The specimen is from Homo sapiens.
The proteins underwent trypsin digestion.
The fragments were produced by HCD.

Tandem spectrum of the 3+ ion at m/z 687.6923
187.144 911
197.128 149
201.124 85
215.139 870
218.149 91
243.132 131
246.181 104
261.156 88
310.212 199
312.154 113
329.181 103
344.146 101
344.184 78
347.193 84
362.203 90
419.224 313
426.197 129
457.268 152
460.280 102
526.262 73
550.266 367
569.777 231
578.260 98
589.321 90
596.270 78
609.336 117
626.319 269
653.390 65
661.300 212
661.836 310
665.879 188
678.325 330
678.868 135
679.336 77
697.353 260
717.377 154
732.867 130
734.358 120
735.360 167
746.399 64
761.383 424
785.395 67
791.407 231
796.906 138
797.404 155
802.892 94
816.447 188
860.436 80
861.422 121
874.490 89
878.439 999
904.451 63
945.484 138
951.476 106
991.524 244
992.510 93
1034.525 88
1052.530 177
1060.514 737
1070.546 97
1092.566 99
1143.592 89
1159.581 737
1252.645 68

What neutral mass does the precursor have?
With 1.00728 as the proton mass, (m/z − 1.00728) × 3 = 2060.055 Da.

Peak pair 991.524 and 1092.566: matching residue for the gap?
Observed 101.042, residue mass 101.048, matched to threonine (T).

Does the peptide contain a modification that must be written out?
Affirmative: deamidation on Q4.

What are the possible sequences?
#1 LTLQ[Deamidated]PVDNSTISLQMGTNK: confident, 99%

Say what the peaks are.
ion	m/z
y8	878.439
a2	187.144
b2	215.139
y5	550.266
y6	678.325
y4	419.224
y9	991.524
y7	791.407
y6-NH3	661.300
b3-H2O	310.212
b10-H2O	1052.530
b4	457.268
b2-H2O	197.128
internal LQ[Deamidated]	243.132
internal PVDN	426.197
y8-NH3	861.422
internal PVD	312.154
b9-H2O	951.476
internal SLQ	329.181
y10	1092.566
b10	1070.546
y15²⁺	802.892
y3	362.203
y2	261.156
internal IS	201.124
y8-H2O	860.436
internal TLQ[Deamidated]	344.184
b12-H2O	1252.645
b6	653.390

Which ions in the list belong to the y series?
y2, y3, y4, y5, y6, y7, y8, y9, y10 and y15.

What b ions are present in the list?
b2, b4, b6 and b10.

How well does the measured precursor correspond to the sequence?
theoretical_mz=687.6893; error=+4.4 ppm.

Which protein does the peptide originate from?
Calponin-3 (CNN3, Q15417), residues 233 to 251.